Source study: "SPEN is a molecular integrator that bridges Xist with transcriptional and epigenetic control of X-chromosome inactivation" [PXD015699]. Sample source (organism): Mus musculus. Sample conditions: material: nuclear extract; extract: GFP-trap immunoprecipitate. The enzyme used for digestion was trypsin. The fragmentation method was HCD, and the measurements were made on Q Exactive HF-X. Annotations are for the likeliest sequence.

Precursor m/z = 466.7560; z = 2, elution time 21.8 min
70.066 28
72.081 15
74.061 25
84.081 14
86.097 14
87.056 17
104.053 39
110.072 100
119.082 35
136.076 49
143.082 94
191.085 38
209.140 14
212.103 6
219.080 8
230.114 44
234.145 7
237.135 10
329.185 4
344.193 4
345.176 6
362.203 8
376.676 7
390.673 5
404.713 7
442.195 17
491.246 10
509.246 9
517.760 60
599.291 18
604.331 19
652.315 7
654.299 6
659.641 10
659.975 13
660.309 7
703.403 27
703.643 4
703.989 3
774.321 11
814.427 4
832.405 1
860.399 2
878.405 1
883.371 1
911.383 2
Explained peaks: immonium V 72.081 | a1 74.061 | immonium K-NH3 84.081 | immonium L/I 86.097 | b2-H2O 212.103 | b2 230.114 | y2 234.145 | b3 329.185 | y3-H2O 344.193 | y3-NH3 345.176 | y3 362.203 | y4 491.246 | y5 604.331 | y6 703.403 | y7-NH3 814.427
First choice: TQVLEQSK (0.99)
Modifications: none
Calculated monoisotopic mass: 931.4975 Da
Intensity explained: 25%
Cleavages seen: 5 of 7
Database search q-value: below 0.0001
Protein: CWF19-like protein 2 (Cwf19l2, Q8BG79)
Location: 182-189
Precursor neutral mass: 931.497 Da